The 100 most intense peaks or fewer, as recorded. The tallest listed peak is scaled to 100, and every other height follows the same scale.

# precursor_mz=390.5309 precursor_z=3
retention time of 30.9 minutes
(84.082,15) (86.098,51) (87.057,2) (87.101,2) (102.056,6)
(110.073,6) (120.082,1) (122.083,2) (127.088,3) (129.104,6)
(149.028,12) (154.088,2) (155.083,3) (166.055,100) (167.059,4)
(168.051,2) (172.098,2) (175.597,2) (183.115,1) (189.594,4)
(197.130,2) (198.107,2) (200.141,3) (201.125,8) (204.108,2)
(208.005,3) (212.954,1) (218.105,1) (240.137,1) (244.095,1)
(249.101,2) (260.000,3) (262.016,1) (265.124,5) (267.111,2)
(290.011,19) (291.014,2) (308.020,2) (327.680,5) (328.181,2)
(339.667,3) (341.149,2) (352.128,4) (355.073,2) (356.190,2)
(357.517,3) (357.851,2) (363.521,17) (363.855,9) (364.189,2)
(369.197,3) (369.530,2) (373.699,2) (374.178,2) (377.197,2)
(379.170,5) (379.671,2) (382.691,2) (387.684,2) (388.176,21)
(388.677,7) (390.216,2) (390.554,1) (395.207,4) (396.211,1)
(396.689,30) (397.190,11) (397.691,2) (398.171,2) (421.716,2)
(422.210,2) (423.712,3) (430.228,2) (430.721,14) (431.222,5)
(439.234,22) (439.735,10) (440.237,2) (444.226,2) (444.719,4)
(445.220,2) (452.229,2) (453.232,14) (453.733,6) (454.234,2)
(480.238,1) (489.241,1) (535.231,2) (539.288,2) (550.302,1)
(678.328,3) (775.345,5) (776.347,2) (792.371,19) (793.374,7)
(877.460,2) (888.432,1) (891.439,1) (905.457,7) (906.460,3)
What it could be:
#1 KEHGPENIVM[Oxidation] - 0.99
PTMs: oxidation on M10 | Formula: C49H80N14O17S | From protein: Ras-related protein Rab-31 (RAB31, Q13636) | Precursor neutral mass: 1168.571 Da | Residues the ladder does not order: K1-H3, P5-E6
Marked peaks:
* 166.055 = y1
* 86.098 = imm L/I
* 396.689 = b7++
* 388.176 = b7-NH3++
* 792.371 = b7
* 84.082 = imm K-NH3
* 453.232 = b8++
* 397.190 = b7++ isotope
* 201.125 = y2-CH4SO
* 388.677 = b7-NH3++ isotope
* 905.457 = b8
* 793.374 = b7 isotope
* 110.073 = imm H
* 102.056 = imm E
* 453.733 = b8++ isotope
* 265.124 = y2
* 444.719 = b8-NH3++
* 189.594 = b3-NH3++
* 167.059 = y1 isotope
* 395.207 = b3
* 369.197 = precursor-CH4SO+++
* 678.328 = b6
* 339.667 = b6++
* 155.083 = int GP
* 906.460 = b8 isotope
* 127.088 = int GP-CO
* 452.229 = b4
* 877.460 = a8
* 87.057 = imm N
* 267.111 = int EH
* 341.149 = int PEN
* 87.101 = imm L/I isotope
* 398.171 = int GPEN
* 397.691 = b7++ 2nd isotope
* 454.234 = int PENI
* 369.530 = precursor-CH4SO+++ isotope
* 387.684 = b7-H2O++
* 249.101 = int EH-H2O
* 444.226 = b8-H2O++
* 445.220 = b8-NH3++ isotope
* 377.197 = b3-H2O
* 198.107 = b3++
* 888.432 = b8-NH3
* 244.095 = int EN
* 396.211 = b3 isotope
* 240.137 = b2-H2O
* 218.105 = b4-NH3++

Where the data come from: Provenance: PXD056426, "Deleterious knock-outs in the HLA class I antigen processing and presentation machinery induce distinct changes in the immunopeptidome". Sample origin: Homo sapiens. Sample details: strain: HAP1; material: cultured cells; extract: HLA class I immunopeptides (W6/32 immunoprecipitation). Measurement was carried out with no protease digestion. Measured on Q Exactive HF (HCD).